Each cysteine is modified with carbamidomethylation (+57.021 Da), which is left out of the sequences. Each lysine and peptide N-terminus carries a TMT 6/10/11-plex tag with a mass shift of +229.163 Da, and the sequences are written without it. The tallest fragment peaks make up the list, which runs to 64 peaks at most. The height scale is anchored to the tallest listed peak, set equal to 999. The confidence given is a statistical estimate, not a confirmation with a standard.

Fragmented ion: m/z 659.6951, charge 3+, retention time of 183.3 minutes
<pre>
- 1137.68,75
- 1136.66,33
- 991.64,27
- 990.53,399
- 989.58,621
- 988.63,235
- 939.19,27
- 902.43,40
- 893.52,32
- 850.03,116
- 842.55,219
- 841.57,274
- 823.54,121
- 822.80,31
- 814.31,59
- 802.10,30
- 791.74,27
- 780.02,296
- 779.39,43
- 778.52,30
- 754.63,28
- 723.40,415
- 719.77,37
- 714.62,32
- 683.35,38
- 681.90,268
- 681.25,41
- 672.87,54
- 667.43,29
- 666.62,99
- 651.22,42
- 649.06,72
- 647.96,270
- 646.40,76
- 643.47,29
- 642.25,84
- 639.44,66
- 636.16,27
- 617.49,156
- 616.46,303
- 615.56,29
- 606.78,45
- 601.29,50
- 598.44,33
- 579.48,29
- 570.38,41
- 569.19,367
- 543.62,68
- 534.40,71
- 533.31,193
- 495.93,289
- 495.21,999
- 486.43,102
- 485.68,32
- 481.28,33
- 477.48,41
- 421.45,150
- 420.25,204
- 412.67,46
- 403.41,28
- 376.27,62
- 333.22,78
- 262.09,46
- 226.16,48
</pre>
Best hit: IATTPQFPDMILSASR
Probability correct: 0.99
Competing matches: -
Mods: only the fixed ones
Chemical formula: C85[13C]4H146N21[15N]O26S
Mass error: +1.6 ppm
Bonds covered: 7 of 15
From protein: Small ribosomal subunit protein RACK1 (RACK1, P63244)
Precursor neutral mass: 1976.063 Da
Peptide ends: one end was not made by the enzyme
Ion assignments: y3 333.22, y4 420.25, y5 533.31, y6 646.40, y9 989.58, y9 2+ 495.21, y10 1136.66, y10 2+ 569.19, b4 616.46, b6 841.57, b7 988.63, b10 2+ 666.62, y9-H2O 2+ 486.43, b4-H2O 598.44, b6-H2O 823.54, b4 iso1 617.49, y9 iso1 990.53

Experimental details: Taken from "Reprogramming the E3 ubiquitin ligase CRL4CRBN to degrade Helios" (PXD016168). Source organism: Homo sapiens. Recorded for this sample: run type: fraction series; strain: Jurkat; material: cells; health: T-cell acute lymphoblastic leukemia cell line; time: 4 hours; tmt channels: vehicle (DMSO) x3, ALV1 1 µM, ALV2 1 µM; fraction: 22. enzyme=trypsin. Spectra were recorded on Orbitrap Fusion Lumos using CID fragmentation. Fragments were measured at unit resolution, so match them within 0.5 m/z.